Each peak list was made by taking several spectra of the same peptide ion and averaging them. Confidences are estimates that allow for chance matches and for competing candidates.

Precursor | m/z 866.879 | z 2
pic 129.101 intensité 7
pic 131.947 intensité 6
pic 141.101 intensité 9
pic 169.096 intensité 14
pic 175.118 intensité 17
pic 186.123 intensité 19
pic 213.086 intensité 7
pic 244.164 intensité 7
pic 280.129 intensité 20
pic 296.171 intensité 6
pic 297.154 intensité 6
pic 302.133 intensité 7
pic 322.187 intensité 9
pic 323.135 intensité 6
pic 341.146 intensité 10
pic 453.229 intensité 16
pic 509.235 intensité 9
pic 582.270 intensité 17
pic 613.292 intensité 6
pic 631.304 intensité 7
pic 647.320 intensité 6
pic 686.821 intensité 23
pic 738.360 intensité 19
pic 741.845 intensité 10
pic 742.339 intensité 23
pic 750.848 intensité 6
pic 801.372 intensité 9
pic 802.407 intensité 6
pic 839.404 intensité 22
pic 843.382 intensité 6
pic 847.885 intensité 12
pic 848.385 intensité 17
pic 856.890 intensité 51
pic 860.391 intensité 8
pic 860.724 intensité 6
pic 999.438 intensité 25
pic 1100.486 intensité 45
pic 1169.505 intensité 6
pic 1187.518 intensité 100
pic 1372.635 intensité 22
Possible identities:
  ETQK[+58.0055]STC[+58.0055]TGVEMFR (90%)
Modifications: carboxymethylation on K4 and carboxymethylation on C7
Calculated mass: 1731.7444 Da
Residues the ladder does not order: E1-C7, G9-V10
Assigned peaks: y7 at 839.404; y6 at 738.360; y1 at 175.118; y4 at 582.270; y3 at 453.229; b3-H2O at 341.146; y2 at 322.187; b2-H2O at 213.086

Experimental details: In terms of species, the sample is from Escherichia coli. Note that fragmentation was by HCD.